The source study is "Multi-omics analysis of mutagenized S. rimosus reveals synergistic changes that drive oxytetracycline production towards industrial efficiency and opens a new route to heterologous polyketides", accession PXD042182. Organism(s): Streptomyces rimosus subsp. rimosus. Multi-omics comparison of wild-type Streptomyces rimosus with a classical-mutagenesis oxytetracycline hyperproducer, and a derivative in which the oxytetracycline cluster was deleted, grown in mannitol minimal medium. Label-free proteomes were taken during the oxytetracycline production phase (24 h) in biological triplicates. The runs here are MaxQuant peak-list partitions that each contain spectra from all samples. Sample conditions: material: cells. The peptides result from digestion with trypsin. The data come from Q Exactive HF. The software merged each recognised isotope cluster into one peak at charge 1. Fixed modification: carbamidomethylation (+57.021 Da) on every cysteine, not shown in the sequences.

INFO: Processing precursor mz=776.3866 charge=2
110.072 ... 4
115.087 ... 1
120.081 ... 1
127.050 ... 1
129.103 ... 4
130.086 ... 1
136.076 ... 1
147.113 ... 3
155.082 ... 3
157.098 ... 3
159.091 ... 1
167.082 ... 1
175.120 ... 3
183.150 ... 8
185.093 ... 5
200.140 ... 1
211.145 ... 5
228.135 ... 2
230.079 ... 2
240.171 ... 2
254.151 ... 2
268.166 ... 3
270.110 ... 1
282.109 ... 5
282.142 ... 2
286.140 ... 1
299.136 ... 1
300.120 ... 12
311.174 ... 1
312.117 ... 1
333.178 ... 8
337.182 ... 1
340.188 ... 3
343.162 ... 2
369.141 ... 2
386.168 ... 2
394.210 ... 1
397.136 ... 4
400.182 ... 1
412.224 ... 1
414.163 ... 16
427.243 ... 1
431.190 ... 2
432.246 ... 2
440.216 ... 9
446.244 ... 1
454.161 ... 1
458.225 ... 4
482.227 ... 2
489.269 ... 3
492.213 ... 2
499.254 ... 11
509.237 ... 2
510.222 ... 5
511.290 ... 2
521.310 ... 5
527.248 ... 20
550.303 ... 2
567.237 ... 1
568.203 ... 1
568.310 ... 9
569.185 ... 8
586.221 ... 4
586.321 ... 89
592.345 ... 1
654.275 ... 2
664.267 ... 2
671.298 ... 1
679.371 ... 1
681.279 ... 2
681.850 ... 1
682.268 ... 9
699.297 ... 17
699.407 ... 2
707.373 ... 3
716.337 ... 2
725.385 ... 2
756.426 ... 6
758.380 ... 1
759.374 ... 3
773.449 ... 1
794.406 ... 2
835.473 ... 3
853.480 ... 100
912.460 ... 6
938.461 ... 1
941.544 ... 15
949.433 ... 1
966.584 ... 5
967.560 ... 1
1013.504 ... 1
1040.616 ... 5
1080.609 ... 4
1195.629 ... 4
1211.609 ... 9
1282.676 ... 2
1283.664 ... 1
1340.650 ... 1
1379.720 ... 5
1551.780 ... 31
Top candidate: GDPSDNLPGIPGVGEK [99%]
PTMs: none
Molecular formula: C66H106N18O25
Calculated mass: 1550.7577 Da
Bonds covered: 12 of 15
Species: Streptomyces rimosus
Ions assigned: 129.103 (y1-H2O+); 130.086 (y1-NH3+); 147.113 (y1+); 155.082 (int(PG)); 157.098 (int(GV)); 167.082 (int(PS-H2O)); 183.150 (int(LP-CO)); 185.093 (int(PS)); 200.140 (int(NL-CO)); 211.145 (int(LP)); 228.135 (int(NL)); 230.079 (int(DN)); 254.151 (int(PGV)); 268.166 (int(LPG)); 270.110 (b3+); 282.109 (int(DPS-H2O)); 286.140 (int(VGE)); 300.120 (int(DPS)); 311.174 (int(PGVG)); 333.178 (y3+); 343.162 (int(DNL)); 414.163 (int(PSDN)); 427.243 (y9++); 432.246 (y4+); 440.216 (int(DNLP)); 454.161 (b5-H2O+); 489.269 (y5+); 521.310 (int(PGIPGV)); 527.248 (int(PSDNL)); 568.203 (b6-H2O+); 568.310 (y6-H2O+); 569.185 (b6-NH3+); 586.321 (y6+); 671.298 (a7+); 681.850 (y14-NH3++); 682.268 (b7-NH3+); 699.297 (b7+); 699.407 (y7+); 756.426 (y8+); 835.473 (y9-H2O+); 853.480 (y9+); 949.433 (b10-NH3+); 1080.609 (y11+); 1195.629 (y12+); 1282.676 (y13+); 1379.720 (y14+)